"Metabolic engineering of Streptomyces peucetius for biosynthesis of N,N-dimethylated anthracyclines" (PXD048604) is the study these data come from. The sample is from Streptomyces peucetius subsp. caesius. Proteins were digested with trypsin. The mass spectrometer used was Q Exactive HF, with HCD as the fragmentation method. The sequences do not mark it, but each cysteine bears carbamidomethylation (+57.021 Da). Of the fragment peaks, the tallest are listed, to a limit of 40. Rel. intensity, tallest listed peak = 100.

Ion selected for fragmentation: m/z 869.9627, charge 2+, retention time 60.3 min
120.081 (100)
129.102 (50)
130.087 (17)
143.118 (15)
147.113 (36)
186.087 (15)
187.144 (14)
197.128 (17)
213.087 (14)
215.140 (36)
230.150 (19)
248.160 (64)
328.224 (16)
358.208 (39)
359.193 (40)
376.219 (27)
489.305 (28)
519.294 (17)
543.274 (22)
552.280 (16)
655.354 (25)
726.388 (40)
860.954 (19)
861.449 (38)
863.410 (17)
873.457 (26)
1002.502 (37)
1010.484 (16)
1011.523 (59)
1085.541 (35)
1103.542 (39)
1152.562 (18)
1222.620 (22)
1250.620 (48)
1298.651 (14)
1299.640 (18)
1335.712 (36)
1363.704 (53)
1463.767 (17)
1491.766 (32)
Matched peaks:
| m/z | ion |
|---|---|
| 147.113 | y1 |
| 248.160 | y2 |
| 376.219 | y3 |
| 489.305 | y4 |
| 655.354 | b6 |
| 726.388 | b7 |
| 873.457 | b8 |
| 1002.502 | b9 |
| 1103.542 | b10 |
| 552.280 | b10(2+) |
| 1250.620 | b11 |
| 1363.704 | b12 |
| 1491.766 | b13 |
| 129.102 | y1-H2O |
| 130.087 | y1-NH3 |
| 230.150 | y2-H2O |
| 358.208 | y3-H2O |
| 359.193 | y3-NH3 |
| 1085.541 | b10-H2O |
| 543.274 | b10-H2O(2+) |
| 1222.620 | a11 |
| 1335.712 | a12 |
| 1463.767 | a13 |
| 860.954 | prec-H2O(2+) |
| 861.449 | prec-NH3(2+) |
| 186.087 | NA internal |
| 120.081 | immonium F |
Call: RLNAAEAFETFLQTK
Estimated confidence: very high, 99%
Chemical formula: C78H123N21O24; Intensity explained: 78%; Source protein: Multifunctional oxoglutarate decarboxylase/oxoglutarate dehydrogenase thiamine pyrophosphate-binding subunit/dihydrolipoyllysine-residue succinyltransferase subunit (OGH68_24680, A0ABY6IBF5); Location: 528-542; Organism: Streptomyces peucetius; Neutral mass: 1737.911 Da; Residues the ladder does not order: R1-E6